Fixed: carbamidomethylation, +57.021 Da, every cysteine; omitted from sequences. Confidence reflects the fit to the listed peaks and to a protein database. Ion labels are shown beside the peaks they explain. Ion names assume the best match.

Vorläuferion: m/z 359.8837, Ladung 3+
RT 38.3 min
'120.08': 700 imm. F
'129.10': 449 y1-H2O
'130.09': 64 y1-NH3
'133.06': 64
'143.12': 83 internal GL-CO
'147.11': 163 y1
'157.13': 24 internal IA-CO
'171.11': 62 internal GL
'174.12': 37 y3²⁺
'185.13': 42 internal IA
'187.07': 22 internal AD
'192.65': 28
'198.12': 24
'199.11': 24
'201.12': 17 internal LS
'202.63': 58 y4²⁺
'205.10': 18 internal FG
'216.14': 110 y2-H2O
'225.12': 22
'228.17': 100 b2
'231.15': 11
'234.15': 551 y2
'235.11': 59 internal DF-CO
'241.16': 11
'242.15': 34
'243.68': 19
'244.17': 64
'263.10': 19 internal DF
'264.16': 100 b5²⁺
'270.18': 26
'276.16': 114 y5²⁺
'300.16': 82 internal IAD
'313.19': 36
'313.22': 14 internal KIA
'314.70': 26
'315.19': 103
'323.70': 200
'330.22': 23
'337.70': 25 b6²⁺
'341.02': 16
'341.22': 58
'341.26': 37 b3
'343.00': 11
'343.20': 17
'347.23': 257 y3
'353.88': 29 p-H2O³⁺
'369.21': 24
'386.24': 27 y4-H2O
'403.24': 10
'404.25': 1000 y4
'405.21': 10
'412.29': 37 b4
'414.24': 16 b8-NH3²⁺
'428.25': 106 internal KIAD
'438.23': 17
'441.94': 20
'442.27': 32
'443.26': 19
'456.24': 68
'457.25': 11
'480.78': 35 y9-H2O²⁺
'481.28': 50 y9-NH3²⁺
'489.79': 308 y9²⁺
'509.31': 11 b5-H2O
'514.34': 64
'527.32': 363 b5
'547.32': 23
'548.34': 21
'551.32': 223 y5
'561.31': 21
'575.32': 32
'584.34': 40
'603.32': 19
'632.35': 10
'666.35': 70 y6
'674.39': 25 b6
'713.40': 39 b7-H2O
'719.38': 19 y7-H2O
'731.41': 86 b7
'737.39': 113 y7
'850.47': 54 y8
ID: VKIADFGLSK
Conf.: 0.99
Calculated mass: 1076.6230 Da; Precursor mass error: +5.8 ppm; From protein: Receptor-interacting serine/threonine-protein kinase 2 (RIPK2, O43353); Taxon: Homo sapiens; Neutral mass: 1076.629 Da; Order taken from the database: none

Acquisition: The sample derives from Homo sapiens. MS/MS fragmentation: HCD.